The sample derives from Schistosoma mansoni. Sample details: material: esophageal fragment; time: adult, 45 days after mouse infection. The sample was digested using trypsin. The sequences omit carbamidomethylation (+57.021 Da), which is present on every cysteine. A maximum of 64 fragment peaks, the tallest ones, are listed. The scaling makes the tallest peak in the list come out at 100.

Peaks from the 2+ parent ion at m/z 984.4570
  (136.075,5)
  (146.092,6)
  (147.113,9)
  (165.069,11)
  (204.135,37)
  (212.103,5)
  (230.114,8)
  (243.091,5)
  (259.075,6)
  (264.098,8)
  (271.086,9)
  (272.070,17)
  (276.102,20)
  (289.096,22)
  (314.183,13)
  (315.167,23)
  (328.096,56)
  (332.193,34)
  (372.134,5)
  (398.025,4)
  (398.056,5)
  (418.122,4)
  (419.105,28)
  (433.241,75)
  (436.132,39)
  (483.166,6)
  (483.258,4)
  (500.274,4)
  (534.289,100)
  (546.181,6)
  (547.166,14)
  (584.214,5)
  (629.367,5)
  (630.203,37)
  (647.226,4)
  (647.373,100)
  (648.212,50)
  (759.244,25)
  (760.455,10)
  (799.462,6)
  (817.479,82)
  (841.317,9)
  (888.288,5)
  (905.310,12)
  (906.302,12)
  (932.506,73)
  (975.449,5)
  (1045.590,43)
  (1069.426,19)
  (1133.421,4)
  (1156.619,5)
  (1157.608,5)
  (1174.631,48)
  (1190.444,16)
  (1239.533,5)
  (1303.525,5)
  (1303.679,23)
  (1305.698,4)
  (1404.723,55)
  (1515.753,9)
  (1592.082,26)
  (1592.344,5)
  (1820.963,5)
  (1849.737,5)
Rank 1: QCM[Oxidation]QTEEIDGILTTQGK
Chance of being right: 99%
Mods: oxidation on M3
Elemental formula: C79H134N22O32S2
Calculated monoisotopic mass: 1966.8976 Da
Precursor mass error: +0.9 ppm
Bonds covered: 15 of 16
Order not fixed by the main ion series: Q1-C2
Peaks accounted for:
147.113 → y1
204.135 → y2
212.103 → int. QT-H2O
230.114 → int. QT
271.086 → b2-H2O
272.070 → b2-NH3
276.102 → int. M[Oxidation]Q
289.096 → b2
314.183 → y3-H2O
315.167 → y3-NH3
332.193 → y3
372.134 → b3-CH4SO
418.122 → b3-H2O
419.105 → b3-NH3
433.241 → y4
436.132 → b3
534.289 → y5
546.181 → b4-H2O
547.166 → b4-NH3
629.367 → y6-H2O
647.226 → b5-H2O
647.373 → y6
648.212 → b5-NH3
760.455 → y7
799.462 → y8-H2O
817.479 → y8
905.310 → b7-H2O
906.302 → b7-NH3
932.506 → y9
975.449 → parent-H2O²⁺
1045.590 → y10
1133.421 → b9-H2O
1156.619 → y11-H2O
1157.608 → y11-NH3
1174.631 → y11
1190.444 → b10-H2O
1303.525 → b11-H2O
1303.679 → y12
1404.723 → y13
1515.753 → y14-NH3